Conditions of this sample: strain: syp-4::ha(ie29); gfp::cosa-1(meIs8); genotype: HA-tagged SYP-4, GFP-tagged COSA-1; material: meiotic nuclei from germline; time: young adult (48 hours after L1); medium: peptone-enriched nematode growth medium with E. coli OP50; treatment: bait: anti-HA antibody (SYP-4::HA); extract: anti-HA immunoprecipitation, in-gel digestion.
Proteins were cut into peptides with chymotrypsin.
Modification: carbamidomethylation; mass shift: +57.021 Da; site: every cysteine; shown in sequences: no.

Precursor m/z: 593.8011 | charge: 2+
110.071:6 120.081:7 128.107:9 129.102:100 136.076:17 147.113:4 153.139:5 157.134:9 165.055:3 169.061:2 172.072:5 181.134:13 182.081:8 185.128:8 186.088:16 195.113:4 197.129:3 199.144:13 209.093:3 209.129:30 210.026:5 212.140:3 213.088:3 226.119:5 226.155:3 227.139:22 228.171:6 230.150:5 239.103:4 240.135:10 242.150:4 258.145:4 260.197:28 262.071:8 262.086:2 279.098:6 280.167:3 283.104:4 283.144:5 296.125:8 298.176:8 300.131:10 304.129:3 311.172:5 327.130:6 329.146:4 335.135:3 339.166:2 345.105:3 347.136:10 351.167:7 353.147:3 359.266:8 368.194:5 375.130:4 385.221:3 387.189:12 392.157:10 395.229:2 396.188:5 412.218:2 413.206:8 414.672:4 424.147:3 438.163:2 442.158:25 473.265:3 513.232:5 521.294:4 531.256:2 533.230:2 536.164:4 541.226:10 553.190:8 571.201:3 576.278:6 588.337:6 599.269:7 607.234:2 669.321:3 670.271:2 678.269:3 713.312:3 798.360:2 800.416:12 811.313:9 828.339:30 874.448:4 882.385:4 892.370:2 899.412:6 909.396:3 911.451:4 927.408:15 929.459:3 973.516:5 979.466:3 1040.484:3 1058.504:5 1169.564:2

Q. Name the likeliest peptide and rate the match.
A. KEEPDNDVKL (99%)

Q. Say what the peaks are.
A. y2 at 260.197, y3 at 359.266, y5 at 588.337, y7 at 800.416, y8 at 929.459, y9 at 1058.504, b2 at 258.145, b3 at 387.189, b5 at 599.269, b6 at 713.312, b7 at 828.339, b7²⁺ at 414.672, b8 at 927.408, y8-H2O at 911.451, y9-H2O at 1040.484, b2-H2O at 240.135, b7-NH3 at 811.313, b8-H2O at 909.396, a2 at 230.150, a8 at 899.412, int. PDN at 327.130, int. NDV at 329.146, int. DND at 345.105, int. PDND at 442.158, int. PDNDV at 541.226, int. PDNDVK at 669.321

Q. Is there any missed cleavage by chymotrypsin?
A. Zero missed sites.

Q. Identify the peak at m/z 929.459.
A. Peak m/z 929.459 -> y8: the last 8 residues (EPDNDVKL), charge 1+.

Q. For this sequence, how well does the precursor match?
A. Computed m/z 593.8011, giving -0.1 ppm error.